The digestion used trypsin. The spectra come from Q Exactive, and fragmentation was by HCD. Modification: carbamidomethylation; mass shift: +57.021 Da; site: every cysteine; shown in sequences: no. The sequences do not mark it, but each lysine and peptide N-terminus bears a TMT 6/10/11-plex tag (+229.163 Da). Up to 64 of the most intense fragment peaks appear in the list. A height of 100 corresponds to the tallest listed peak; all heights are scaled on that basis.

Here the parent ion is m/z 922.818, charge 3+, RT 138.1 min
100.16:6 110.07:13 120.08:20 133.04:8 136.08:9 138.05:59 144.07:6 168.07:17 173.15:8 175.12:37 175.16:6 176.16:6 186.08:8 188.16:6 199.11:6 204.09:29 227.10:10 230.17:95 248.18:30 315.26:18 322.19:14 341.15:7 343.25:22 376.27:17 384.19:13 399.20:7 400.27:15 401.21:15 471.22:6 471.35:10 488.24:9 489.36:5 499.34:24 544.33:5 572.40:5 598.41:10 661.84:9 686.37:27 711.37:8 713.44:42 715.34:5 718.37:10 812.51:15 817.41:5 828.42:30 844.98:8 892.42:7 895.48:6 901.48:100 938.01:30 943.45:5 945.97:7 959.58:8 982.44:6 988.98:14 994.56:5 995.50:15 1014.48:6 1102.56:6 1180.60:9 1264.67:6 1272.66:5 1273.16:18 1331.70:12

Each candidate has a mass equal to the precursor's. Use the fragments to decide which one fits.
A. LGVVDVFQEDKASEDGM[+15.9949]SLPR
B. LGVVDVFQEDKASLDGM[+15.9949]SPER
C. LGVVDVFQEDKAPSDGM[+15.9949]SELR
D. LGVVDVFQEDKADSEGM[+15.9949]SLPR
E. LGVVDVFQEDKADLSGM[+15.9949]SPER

Answer: E
Matched b and y ions by option: 11 for A, 13 for B, 11 for C, 13 for D and 16 for E.

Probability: 99%
Peaks accounted for: {"imm(F)": 120.08, "y1": 175.12, "cleaved tag": 230.17, "a1": 315.26, "b1": 343.25, "y3-NH3": 384.19, "b2": 400.27, "y3": 401.21, "y4-NH3": 471.22, "a3": 471.35, "y4": 488.24, "b3": 499.34, "internal DKA": 544.33, "b4": 598.41, "y11-CH4SO²⁺": 686.37, "b5": 713.44, "y7-CH4SO": 715.34, "y11²⁺": 718.37, "b6": 812.51, "y8-CH4SO": 828.42, "b11²⁺": 844.98, "y8": 892.42, "precursor-CH4SO³⁺": 901.48, "b13²⁺": 938.01, "y9-CH4SO": 943.45, "b7": 959.58, "b14²⁺": 994.56, "y10-CH4SO": 1014.48, "b10": 1331.70}